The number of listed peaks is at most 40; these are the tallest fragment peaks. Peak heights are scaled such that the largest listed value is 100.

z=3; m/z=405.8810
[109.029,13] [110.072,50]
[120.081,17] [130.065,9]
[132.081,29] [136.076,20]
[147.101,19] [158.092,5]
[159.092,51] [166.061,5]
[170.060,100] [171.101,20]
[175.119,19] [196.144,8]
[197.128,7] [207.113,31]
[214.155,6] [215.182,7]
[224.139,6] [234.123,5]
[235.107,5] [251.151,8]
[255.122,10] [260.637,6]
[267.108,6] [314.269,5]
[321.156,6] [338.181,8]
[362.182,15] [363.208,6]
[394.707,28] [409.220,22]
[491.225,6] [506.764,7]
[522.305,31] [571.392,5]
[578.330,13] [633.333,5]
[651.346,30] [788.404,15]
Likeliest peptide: WQLHELAYR - 99%
Calculated monoisotopic mass: 1214.6196 Da | Precursor error: +1.3 ppm | Bonds covered: 6 of 8 | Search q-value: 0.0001 | Taxon: Chlamydomonas reinhardtii | Precursor neutral mass: 1214.621 Da | Stretches of unproven order: W1-L3
Fragment matches:
[109.029,13][none] [110.072,50][Imm-H]
[120.081,17][none] [130.065,9][none]
[132.081,29][none] [136.076,20][Imm-Y]
[147.101,19][none] [158.092,5][y1-NH3]
[159.092,51][Imm-W] [166.061,5][none]
[170.060,100][none] [171.101,20][none]
[175.119,19][y1] [196.144,8][none]
[197.128,7][none] [207.113,31][internal-AY-CO]
[214.155,6][none] [215.182,7][none]
[224.139,6][none] [234.123,5][none]
[235.107,5][internal-AY] [251.151,8][internal-LH]
[255.122,10][none] [260.637,6][none]
[267.108,6][internal-HE] [314.269,5][none]
[321.156,6][y2-NH3] [338.181,8][y2]
[362.182,15][none] [363.208,6][none]
[394.707,28][y6^2] [409.220,22][y3]
[491.225,6][none] [506.764,7][y8-NH3^2]
[522.305,31][y4] [571.392,5][none]
[578.330,13][none] [633.333,5][y5-H2O]
[651.346,30][y5] [788.404,15][y6]

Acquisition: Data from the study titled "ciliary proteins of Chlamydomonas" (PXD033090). The sample derives from Chlamydomonas reinhardtii. Conditions of this sample: strain: 21gr (CC-1690, mt+); genotype: wild type; material: cilia. Enzymatic digestion was performed using trypsin. Data were collected with HCD fragmentation on Q Exactive HF.